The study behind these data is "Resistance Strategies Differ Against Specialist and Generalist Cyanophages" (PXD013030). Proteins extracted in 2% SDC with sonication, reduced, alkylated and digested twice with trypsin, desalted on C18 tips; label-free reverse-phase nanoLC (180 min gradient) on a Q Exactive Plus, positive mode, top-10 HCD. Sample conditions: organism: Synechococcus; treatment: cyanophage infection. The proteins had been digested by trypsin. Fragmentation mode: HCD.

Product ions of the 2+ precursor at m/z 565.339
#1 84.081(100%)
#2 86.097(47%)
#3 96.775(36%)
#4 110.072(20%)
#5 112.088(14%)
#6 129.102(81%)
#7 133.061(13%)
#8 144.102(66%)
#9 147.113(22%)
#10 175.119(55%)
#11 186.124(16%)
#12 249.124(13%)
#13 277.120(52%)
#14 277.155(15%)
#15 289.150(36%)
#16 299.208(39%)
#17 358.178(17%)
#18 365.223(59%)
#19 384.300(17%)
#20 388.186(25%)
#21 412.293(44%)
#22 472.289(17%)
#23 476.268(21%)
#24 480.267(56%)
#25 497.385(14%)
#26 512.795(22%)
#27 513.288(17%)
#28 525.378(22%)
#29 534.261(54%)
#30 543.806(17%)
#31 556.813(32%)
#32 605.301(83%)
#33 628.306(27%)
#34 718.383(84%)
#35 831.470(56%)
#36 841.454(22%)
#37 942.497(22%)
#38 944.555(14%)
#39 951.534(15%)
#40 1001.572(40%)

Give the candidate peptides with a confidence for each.
KGIILAGGSGTR
Confidence: 90%
Lower-ranked matches: KGLILAGGSGTR, 10%

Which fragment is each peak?
  84.08 immonium K-NH3
  86.10 immonium L/I
  112.09 immonium R-NH3
  175.12 y1
  186.12 b2
  299.21 b3
  384.30 a4
  412.29 b4
  497.39 a5
  525.38 b5
  534.26 y6
  605.30 y7
  718.38 y8
  831.47 y9
  944.56 y10
  1001.57 y11

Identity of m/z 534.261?
The signal at m/z 534.261 corresponds to y6, namely the last 6 residues (GGSGTR), charge 1+.

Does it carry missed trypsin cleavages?
The chain stayed uncut after K1, which makes 1.